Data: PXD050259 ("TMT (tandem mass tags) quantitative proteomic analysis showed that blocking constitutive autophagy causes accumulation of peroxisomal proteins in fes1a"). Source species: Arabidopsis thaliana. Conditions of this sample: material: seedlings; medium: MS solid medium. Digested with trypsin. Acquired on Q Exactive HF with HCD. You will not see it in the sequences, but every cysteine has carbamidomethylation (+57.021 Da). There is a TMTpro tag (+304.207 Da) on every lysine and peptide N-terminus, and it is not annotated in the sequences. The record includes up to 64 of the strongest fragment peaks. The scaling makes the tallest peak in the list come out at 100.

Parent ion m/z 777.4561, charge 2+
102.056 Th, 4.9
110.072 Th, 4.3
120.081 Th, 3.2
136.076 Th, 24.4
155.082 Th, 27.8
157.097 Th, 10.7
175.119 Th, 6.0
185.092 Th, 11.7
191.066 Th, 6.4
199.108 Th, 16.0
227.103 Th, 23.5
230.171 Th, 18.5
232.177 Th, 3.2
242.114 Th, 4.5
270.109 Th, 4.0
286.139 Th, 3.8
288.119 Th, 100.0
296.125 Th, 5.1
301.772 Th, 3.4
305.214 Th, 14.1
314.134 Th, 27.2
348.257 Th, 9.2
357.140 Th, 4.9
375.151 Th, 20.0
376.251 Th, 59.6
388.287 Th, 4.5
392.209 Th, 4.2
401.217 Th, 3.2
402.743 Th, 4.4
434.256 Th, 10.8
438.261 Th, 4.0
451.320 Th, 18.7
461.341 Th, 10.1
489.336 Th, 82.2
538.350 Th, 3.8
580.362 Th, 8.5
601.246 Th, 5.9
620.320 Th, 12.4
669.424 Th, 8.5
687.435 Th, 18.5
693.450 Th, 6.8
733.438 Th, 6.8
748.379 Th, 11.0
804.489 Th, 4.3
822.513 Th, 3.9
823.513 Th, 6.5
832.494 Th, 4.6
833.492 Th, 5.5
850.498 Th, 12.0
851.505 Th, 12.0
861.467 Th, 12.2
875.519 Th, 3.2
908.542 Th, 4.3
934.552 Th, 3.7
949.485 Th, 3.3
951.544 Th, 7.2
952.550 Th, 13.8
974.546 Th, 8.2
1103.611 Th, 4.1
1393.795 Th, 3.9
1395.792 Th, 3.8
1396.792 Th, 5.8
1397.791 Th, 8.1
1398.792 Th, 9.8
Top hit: EADQLLEK, highly likely, 90%
Modifications: only the fixed ones; Formula: C56[13C]14H118N12[15N]4O22; Mass error: +1.2 ppm; Share of listed intensity explained: 14%; Backbone bonds with an ion: 6 of 7; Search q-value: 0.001; Residues the ladder does not order: A2-D3
What each peak is:
- 102.056: E immonium
- 305.214: whole tag
- 434.256: b1+
- 451.320: y1+
- 580.362: y2+
- 620.320: b3+
- 693.450: y3+
- 748.379: b4+
- 861.467: b5+
- 974.546: b6+